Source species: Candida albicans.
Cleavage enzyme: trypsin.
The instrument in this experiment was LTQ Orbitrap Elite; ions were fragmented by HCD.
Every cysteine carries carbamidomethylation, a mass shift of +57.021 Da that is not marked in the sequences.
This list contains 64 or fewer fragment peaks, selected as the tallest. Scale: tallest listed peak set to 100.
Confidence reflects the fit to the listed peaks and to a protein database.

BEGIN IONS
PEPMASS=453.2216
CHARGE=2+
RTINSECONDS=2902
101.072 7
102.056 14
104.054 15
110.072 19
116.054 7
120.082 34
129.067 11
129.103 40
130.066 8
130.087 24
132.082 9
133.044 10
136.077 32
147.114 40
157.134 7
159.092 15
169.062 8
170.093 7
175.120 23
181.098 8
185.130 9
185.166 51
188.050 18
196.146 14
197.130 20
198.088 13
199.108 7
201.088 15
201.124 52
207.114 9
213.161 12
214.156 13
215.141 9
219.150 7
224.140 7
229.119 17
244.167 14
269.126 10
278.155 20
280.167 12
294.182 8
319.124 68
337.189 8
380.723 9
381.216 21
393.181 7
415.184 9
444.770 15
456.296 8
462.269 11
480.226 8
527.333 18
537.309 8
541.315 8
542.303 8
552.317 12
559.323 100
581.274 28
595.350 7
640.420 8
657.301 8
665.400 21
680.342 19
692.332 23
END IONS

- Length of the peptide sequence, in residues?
  Residues: 7.

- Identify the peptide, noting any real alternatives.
  * CWPTVSR (prob. 90%)

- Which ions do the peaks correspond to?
    175.120 y1
  462.269 y4
  559.323 y5
  280.167 y5++
  541.315 y5-H2O
  542.303 y5-NH3
  133.044 a1
  319.124 a2
  159.092 imm(W)

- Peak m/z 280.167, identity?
  For m/z 280.167, the assignment is y5++: the last 5 residues (PTVSR), charge 2+.